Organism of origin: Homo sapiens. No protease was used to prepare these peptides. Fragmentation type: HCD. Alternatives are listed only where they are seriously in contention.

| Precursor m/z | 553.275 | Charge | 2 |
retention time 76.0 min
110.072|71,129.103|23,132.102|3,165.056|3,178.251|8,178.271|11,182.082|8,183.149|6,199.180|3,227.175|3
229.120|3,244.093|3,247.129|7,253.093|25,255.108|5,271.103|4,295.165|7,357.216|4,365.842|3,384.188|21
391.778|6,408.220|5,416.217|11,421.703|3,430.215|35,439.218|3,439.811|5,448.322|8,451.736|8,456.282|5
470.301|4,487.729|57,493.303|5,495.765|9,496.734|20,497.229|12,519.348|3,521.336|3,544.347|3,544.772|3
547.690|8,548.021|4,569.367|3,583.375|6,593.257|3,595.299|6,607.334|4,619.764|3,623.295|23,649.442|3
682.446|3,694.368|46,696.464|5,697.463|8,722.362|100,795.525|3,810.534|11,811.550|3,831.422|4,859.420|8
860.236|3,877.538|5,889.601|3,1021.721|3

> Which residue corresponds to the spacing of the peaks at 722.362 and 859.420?
A residue mass of 137.059, that of histidine (H), matches the observed gap of 137.058.

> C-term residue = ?
L/I, that is, leucine or isoleucine.

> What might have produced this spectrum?
DRFGFVHDL - fairly confident, 95%

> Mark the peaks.
110.072 [imm. H], 132.102 [y(1)], 229.120 [y(2)-H2O], 247.129 [y(2)], 253.093 [internal HD], 255.108 [b(2)-NH3], 384.188 [y(3)], 421.703 [b(7)-NH3++], 430.215 [b(7)++], 487.729 [b(8)++], 495.765 [y(8)++], 595.299 [a(5)], 623.295 [b(5)], 694.368 [a(6)], 722.362 [b(6)], 831.422 [a(7)], 859.420 [b(7)]
Apparently also in the isolation window: KVLDKLLLY (2+, m/z 552.86): 182.082 [y(1)], 295.165 [y(2)], 456.282 [b(4)], 521.336 [y(4)], 697.463 [b(6)], 877.538 [y(7)]